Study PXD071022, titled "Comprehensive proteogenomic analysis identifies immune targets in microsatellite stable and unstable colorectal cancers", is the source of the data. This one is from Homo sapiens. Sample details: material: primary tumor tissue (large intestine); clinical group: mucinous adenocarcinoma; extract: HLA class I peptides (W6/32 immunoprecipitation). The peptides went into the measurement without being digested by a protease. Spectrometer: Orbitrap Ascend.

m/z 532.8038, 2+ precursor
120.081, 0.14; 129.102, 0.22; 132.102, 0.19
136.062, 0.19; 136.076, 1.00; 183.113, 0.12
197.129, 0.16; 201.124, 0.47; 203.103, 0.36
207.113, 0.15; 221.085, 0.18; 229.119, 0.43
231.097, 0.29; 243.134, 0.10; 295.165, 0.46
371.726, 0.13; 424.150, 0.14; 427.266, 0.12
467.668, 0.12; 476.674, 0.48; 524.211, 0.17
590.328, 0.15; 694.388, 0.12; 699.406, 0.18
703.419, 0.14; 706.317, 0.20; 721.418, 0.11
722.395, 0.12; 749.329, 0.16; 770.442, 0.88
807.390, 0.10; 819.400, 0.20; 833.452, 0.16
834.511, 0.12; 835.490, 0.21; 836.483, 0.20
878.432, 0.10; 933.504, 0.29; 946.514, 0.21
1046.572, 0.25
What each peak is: y(1) +I at 132.102 | y(2) +Y at 295.165 | y(6) at 721.418 | y(7) +L at 834.511 | b(2) +TE at 231.097 | b(6) at 699.406 | b(7) +A at 770.442 | b(8) +Y at 933.504 | a(2) at 203.103 | internal-EL at 243.134 | internal-KQVA at 427.266 | Y immonium at 136.076
Sequence: TELKQVAYI [almost certain, 99%]
Elemental formula: C49H81N11O15
Share of listed intensity explained: 43%
Bond coverage: 5 of 8
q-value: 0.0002
Precursor neutral mass: 1063.593 Da